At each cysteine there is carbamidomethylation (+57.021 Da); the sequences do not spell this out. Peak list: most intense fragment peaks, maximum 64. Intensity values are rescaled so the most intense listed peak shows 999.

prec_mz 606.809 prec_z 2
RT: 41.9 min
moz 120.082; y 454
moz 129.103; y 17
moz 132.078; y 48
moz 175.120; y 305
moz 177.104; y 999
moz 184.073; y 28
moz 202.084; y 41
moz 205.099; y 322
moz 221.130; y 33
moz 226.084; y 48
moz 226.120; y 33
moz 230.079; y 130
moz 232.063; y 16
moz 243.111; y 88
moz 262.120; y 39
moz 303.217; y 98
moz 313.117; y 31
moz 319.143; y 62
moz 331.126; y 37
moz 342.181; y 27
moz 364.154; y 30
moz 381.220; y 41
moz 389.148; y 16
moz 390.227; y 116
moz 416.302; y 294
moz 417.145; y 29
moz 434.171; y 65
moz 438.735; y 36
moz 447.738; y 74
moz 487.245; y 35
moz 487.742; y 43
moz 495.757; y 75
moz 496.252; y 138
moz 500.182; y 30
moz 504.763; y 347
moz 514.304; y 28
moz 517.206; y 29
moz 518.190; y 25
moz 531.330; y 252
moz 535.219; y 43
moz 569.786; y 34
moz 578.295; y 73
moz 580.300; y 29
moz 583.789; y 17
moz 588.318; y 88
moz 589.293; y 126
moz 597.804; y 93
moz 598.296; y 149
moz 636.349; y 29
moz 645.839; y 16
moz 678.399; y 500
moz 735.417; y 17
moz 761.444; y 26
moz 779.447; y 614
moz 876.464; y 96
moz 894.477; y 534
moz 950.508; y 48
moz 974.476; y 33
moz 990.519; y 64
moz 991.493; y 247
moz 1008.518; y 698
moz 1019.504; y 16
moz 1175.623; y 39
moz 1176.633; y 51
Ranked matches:
* GFNDTFDLKR, probability 99%
Modifications: none | Calculated mass: 1211.5935 Da | Bond coverage: 9 of 9 | Neutral mass: 1211.603 Da
Annotation: imm. F (120.082) | y(1) (175.120) | a(2) (177.104) | internal ND-28 (202.084) | b(2) (205.099) | internal ND (230.079) | internal FN (262.120) | y(2) (303.217) | internal NDT-18 (313.117) | b(3) (319.143) | internal NDT (331.126) | internal DTF (364.154) | y(6)-18(2+) (381.220) | y(6)(2+) (390.227) | y(3) (416.302) | b(4)-17 (417.145) | b(4) (434.171) | y(7)-18(2+) (438.735) | y(7)(2+) (447.738) | y(8)-18(2+) (495.757) | y(8)-17(2+) (496.252) | y(8)(2+) (504.763) | y(4)-17 (514.304) | b(5)-18 (517.206) | b(5)-17 (518.190) | y(4) (531.330) | b(5) (535.219) | y(9)-17(2+) (569.786) | y(9)(2+) (578.295) | precursor-18(2+) (597.804) | precursor-17(2+) (598.296) | y(5) (678.399) | y(6)-18 (761.444) | y(6) (779.447) | y(7)-18 (876.464) | y(7) (894.477) | y(8)-17 (991.493) | y(8) (1008.518)

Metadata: Taxon: Homo sapiens. Digestion enzyme: trypsin. Fragmented by HCD.